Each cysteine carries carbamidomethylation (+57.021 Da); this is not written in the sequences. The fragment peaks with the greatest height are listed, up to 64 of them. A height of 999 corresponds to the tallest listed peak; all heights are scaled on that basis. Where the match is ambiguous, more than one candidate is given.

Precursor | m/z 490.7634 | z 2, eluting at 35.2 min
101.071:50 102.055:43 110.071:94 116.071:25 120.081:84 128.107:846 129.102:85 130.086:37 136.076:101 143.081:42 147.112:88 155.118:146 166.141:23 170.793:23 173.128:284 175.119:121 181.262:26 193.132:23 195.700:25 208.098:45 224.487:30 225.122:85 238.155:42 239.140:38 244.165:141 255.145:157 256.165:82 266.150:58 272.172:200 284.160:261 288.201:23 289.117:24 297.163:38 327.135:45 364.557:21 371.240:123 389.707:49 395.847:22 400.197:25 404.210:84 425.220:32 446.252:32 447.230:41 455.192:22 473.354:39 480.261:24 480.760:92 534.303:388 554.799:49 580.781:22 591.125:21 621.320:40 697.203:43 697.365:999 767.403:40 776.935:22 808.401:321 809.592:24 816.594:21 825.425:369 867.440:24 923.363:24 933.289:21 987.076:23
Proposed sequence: [Acetyl]-LQYYVPR (0.99)
Precursor error: -0.5 ppm
Share of listed intensity explained: 64%
Cleavages seen: 6 of 6
Residues whose order the peaks leave open: none
Explained peaks: {"101.07": "Imm-Q", "128.11": "a1", "136.08": "Imm-Y", "175.12": "y1", "255.15": "y2-NH3", "256.17": "a2", "266.15": "b2-H2O", "272.17": "y2", "284.16": "b2", "327.14": "int(YY)", "371.24": "y3", "455.19": "int(QYY)", "534.30": "y4", "697.37": "y5", "808.40": "y6-NH3", "825.43": "y6"}

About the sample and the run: The analysed material came from Homo sapiens. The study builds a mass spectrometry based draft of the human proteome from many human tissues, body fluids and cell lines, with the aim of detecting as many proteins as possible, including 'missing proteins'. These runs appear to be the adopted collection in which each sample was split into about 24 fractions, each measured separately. Digestion enzyme: trypsin. Frag. method: HCD.